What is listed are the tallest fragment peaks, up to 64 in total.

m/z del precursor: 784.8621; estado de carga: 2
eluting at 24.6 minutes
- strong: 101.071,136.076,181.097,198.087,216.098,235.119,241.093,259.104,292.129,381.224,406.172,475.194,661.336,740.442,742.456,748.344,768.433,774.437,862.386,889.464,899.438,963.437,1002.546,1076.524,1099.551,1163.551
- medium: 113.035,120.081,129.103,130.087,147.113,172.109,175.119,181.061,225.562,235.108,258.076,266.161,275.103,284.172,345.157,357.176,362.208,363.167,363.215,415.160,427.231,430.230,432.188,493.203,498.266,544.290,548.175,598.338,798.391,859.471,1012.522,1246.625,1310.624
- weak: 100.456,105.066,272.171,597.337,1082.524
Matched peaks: 101.071 (immonium Q) | 120.081 (immonium F) | 129.103 (y1-18) | 130.087 (y1-17) | 136.076 (immonium Y) | 147.113 (y1) | 198.087 (int(TN-18)) | 216.098 (int(TN)) | 235.108 (int(FS)) | 235.119 (int(PH)) | 241.093 (b2-18) | 259.104 (b2) | 266.161 (y2-18) | 284.172 (y2) | 345.157 (int(QFS-18)) | 363.167 (int(QFS)) | 363.215 (y3-18) | 381.224 (y3) | 406.172 (b3) | 475.194 (b4-18) | 493.203 (b4) | 544.290 (y4) | 748.344 (y6) | 798.391 (y7-64) | 862.386 (y7) | 899.438 (y8-64) | 963.437 (y8) | 1012.522 (y9-64) | 1076.524 (y9) | 1099.551 (y10-64) | 1163.551 (y10) | 1246.625 (y11-64) | 1310.624 (y11)
Proposed sequence: (carb)-SQFSLTNGM(ox)YPHK
ID confidence: 0.90
Modifications: carbamylation on the N-terminus and oxidation on M9
Calculated monoisotopic mass: 1567.7089 Da
Mass error: +0.5 ppm
Matched intensity: 62%
Backbone bonds with an ion: 10 of 12
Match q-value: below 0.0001
From protein: Large ribosomal subunit protein eL6 (Rpl6, P47911)
Protein positions: 281-293
Taxon: Mus musculus
Measured neutral mass: 1567.710 Da
Residues the ladder does not order: S1-Q2, G8-M9

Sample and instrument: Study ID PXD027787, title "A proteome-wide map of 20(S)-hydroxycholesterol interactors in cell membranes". The sample derives from Mus musculus. The peptides come from proteins digested with trypsin. How were the ions fragmented? By HCD.